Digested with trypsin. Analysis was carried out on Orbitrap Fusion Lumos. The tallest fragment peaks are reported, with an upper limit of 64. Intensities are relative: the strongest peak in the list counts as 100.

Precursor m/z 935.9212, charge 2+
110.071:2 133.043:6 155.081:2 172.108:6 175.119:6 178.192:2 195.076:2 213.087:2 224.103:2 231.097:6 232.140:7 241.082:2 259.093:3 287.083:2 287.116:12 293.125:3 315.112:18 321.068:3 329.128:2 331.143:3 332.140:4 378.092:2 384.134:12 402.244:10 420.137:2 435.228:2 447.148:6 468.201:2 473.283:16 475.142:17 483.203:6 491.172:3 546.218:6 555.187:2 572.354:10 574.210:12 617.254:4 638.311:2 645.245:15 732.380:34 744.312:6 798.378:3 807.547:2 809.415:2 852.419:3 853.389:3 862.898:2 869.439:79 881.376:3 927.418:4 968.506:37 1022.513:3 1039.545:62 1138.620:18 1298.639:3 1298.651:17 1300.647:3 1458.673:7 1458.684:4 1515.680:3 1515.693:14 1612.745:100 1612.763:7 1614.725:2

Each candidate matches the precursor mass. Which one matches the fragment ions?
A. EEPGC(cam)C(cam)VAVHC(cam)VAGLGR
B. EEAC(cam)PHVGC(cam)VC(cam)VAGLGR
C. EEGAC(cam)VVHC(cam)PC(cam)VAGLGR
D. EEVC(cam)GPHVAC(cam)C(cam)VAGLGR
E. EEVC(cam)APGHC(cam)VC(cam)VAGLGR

Select A (EEPGC(cam)C(cam)VAVHC(cam)VAGLGR). Match counts for b and y ions: 16 for A, 8 for B, 8 for C, 8 for D and 8 for E.

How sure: secure
Peak labels:
- 175.12: y(1)+
- 232.14: y(2)+
- 402.24: y(4)+
- 473.28: y(5)+
- 572.35: y(6)+
- 732.38: y(7)+
- 869.44: y(8)+
- 435.23: y(8)++
- 968.51: y(9)+
- 1039.55: y(10)+
- 1138.62: y(11)+
- 1298.65: y(12)+
- 1458.67: y(13)+
- 1515.69: y(14)+
- 1612.75: y(15)+
- 259.09: b(2)+
- 852.42: y(8)-NH3+
- 1022.51: y(10)-NH3+
- 241.08: b(2)-H2O+
- 555.19: b(5)-H2O+
- 231.10: a(2)+
- 155.08: int. PG
- 315.11: int. PGC(cam)
- 321.07: int. C(cam)C(cam)
- 331.14: int. C(cam)VA
- 378.09: int. GC(cam)C(cam)
- 420.14: int. C(cam)C(cam)V
- 468.20: int. AVHC(cam)
- 475.14: int. PGC(cam)C(cam)
- 491.17: int. C(cam)C(cam)VA
- 574.21: int. PGC(cam)C(cam)V
- 645.25: int. PGC(cam)C(cam)VA
- 110.07: imm. H
- 133.04: imm. C(cam)